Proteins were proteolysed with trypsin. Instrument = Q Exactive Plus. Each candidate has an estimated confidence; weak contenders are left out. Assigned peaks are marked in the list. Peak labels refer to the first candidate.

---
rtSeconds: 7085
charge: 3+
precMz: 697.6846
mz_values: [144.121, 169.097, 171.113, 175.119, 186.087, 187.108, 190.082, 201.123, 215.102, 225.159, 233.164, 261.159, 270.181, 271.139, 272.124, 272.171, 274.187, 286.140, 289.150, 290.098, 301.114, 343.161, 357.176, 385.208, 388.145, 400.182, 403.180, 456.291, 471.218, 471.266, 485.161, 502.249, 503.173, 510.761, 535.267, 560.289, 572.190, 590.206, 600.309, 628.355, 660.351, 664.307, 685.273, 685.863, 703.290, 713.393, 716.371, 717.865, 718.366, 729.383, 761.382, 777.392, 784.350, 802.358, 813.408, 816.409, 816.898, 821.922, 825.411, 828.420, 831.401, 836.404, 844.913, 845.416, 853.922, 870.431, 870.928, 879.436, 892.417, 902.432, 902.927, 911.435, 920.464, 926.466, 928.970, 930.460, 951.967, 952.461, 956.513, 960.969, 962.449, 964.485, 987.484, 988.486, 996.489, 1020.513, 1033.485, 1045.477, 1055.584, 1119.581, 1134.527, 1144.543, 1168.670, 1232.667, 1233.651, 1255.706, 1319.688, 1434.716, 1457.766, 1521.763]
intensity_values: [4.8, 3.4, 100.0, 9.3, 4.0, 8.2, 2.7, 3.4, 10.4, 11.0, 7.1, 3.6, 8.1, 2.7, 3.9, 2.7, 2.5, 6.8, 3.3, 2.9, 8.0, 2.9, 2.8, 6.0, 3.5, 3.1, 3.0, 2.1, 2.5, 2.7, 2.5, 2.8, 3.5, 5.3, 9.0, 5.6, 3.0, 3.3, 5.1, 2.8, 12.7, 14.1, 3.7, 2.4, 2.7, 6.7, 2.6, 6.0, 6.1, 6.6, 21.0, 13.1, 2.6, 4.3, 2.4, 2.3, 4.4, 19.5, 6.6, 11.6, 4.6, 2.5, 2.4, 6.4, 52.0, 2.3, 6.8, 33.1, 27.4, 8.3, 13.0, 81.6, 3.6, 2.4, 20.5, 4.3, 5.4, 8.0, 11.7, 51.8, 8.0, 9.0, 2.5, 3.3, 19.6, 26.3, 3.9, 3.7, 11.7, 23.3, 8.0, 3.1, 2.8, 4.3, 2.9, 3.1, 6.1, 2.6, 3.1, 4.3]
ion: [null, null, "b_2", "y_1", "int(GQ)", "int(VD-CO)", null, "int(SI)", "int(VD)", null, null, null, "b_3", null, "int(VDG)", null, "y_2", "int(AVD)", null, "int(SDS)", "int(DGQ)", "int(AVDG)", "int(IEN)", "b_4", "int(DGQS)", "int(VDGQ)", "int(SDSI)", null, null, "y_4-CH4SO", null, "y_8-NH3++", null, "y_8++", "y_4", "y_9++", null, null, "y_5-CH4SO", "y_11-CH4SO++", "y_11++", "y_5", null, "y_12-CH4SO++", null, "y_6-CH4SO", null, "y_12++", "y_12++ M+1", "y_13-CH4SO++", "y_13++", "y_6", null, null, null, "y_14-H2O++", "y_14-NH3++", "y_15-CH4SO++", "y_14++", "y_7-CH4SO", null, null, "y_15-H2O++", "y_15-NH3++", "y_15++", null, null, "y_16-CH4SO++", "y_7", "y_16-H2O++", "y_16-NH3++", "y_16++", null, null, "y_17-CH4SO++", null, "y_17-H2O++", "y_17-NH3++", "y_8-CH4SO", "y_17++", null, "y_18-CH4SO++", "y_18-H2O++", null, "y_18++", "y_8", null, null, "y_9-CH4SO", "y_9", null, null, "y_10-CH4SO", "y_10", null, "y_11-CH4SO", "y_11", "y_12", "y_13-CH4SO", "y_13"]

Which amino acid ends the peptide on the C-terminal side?
Arginine (R).

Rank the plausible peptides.
VAVDGQSDSIVKDIENM[Oxidation]VR
Match confidence: 99%
Alternative assignments: -

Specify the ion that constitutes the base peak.
The ion b_2 gives the peak at m/z 171.113; it corresponds to the first 2 residues (VA), charge 1+.